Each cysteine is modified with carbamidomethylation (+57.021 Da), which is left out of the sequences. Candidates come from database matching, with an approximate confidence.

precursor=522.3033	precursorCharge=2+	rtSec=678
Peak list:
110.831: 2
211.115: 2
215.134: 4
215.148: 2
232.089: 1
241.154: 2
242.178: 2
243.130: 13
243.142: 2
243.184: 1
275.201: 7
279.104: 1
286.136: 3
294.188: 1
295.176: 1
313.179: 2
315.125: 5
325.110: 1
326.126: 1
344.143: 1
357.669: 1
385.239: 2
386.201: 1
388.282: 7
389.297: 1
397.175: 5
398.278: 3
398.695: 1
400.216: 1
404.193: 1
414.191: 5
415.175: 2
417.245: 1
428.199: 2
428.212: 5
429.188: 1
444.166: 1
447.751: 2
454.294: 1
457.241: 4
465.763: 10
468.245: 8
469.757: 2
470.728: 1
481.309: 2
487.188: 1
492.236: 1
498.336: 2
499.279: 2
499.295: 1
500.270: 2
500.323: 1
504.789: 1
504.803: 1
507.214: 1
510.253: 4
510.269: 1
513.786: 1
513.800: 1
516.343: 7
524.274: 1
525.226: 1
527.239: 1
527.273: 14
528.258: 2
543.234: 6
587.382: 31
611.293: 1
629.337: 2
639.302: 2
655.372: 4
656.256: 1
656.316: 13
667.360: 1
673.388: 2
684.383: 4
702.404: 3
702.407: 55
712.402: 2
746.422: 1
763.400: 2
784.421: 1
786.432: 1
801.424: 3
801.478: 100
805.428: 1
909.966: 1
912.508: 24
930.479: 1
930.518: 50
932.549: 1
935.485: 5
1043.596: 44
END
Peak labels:
* 215.134 = a2
* 243.130 = b2
* 275.201 = y2
* 286.136 = int. VDA
* 315.125 = int. DAQ
* 344.143 = int. EVD
* 388.282 = y3
* 414.191 = int. VDAQ
* 428.212 = int. DAQL
* 457.241 = y8-NH3++
* 465.763 = y8++
* 498.336 = y4-H2O
* 500.270 = a5
* 510.253 = b5-H2O
* 513.800 = precursor-NH3++
* 516.343 = y4
* 528.258 = b5
* 587.382 = y5
* 639.302 = b6-NH3
* 656.316 = b6
* 702.407 = y6
* 801.478 = y7
* 912.508 = y8-H2O
* 930.518 = y8
* 1043.596 = precursor
Suggested sequence: IEVDAQLKK
Confidence: very high, 99%
Mods: none | Elemental formula: C46H82N12O15 | Matched intensity: 75% | Cleavages seen: 7 of 8 | Neutral mass: 1042.592 Da | Residues whose order the peaks leave open: none

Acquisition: Digested with trypsin.